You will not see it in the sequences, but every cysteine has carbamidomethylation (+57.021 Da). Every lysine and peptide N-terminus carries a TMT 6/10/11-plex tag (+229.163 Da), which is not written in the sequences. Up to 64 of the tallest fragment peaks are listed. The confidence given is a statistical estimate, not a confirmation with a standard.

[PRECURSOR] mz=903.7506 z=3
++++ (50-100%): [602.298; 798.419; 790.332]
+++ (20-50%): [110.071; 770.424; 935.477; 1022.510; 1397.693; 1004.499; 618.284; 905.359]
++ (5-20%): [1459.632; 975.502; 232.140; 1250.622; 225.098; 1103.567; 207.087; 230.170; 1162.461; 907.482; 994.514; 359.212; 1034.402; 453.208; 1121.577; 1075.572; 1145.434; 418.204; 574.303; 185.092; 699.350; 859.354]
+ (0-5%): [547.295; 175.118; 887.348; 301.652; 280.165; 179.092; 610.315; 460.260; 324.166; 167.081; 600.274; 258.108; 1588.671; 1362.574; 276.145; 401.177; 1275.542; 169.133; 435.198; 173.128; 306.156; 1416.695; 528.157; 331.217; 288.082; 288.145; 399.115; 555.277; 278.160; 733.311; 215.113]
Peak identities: 175.12 (y1); 232.14 (y2); 418.20 (y4); 618.28 (y6); 733.31 (y7); 790.33 (y8); 905.36 (y9); 1034.40 (y10); 1162.46 (y11); 1275.54 (y12); 1362.57 (y13); 1459.63 (y14); 1588.67 (y15); 359.21 (b1); 602.30 (b3); 699.35 (b4); 798.42 (b5); 935.48 (b6); 1022.51 (b7); 1121.58 (b8); 1250.62 (b9); 215.11 (y2-NH3); 401.18 (y4-NH3); 600.27 (y6-H2O); 887.35 (y9-H2O); 1145.43 (y11-NH3); 1004.50 (b7-H2O); 1103.57 (b8-H2O); 1416.70 (b11-H2O); 331.22 (a1); 460.26 (a2); 574.30 (a3); 770.42 (a5); 907.48 (a6); 994.51 (a7); 167.08 (int(PS-H2O)); 185.09 (int(PS)); 207.09 (int(HS-H2O)); 225.10 (int(HS)); 258.11 (int(QE)); 288.08 (int(N[+0.9840]GD)); 306.16 (int(VHS-H2O)); 324.17 (int(VHS)); 453.21 (int(HSVE)); 555.28 (int(PSIQE)); 110.07 (immonium H); 230.17 (intact tag)
Best match: EENPVHSVEPSIQEN[+0.9840]GDEAGEGR (prob. 0.99)
Explained intensity: 87%
Bond coverage: 19 of 22
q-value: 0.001
Protein: Vigilin (Hdlbp, Q8VDJ3)
Position in protein: 913-935
Organism: Mus musculus
Order not shown by the fragments: E2-N3, E18-A19, G20-E21

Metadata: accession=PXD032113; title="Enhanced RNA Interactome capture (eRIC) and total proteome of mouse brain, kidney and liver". Sample from Mus musculus. Sample details: strain: C57BL/6J; genotype: wild type. The sample was digested using trypsin. Which instrument? Orbitrap Fusion Lumos.